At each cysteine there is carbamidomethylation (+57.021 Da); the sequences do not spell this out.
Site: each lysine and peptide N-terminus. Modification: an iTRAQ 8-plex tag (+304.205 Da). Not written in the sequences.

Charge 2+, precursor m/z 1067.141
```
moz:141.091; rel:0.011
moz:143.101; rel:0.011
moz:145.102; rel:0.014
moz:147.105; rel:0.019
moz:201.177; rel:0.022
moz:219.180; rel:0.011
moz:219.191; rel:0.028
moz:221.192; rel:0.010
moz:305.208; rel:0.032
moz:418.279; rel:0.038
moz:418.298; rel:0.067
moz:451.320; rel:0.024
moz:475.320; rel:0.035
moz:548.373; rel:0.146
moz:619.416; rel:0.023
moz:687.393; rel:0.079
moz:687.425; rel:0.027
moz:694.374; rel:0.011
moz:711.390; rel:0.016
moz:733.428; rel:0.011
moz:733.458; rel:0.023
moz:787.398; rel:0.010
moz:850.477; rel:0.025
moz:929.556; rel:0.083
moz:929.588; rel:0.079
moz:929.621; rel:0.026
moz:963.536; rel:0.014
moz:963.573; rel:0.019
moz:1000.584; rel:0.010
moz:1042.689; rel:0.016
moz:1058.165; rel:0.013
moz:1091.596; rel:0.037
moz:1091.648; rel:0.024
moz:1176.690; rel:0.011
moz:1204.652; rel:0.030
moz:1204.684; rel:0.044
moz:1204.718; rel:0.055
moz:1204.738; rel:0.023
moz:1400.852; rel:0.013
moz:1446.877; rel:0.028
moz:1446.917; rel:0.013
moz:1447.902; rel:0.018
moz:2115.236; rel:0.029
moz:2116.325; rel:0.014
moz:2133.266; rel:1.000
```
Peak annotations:
y1 +K: 451.320
y2 +P: 548.373
y3 +A: 619.416
y4 +N: 733.458
y6 +PV: 929.588
y10: 1446.877
b1 +L: 418.298
b2 +G: 475.320
b4 +PN[+0.9840]: 687.393
b5 +Y: 850.477
b6 +L: 963.536
b7 +Q: 1091.596
b8 +I: 1204.684
a8: 1176.690
prec: 2133.266
Match: LGPN[+0.9840]YLQIPVNAPK
Estimated probability: 70%
Runners-up: LGPN[+0.9840]YLQLPVNAPK (confidence 30%)

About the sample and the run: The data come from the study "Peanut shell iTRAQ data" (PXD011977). Origin (species): Arachis hypogaea. Experimental condition: run type: fraction series; material: shell; extract: high-pH reversed-phase peptide fraction; itraq channels: mixed treatment conditions. enzyme=trypsin. Source instrument: TripleTOF 5600.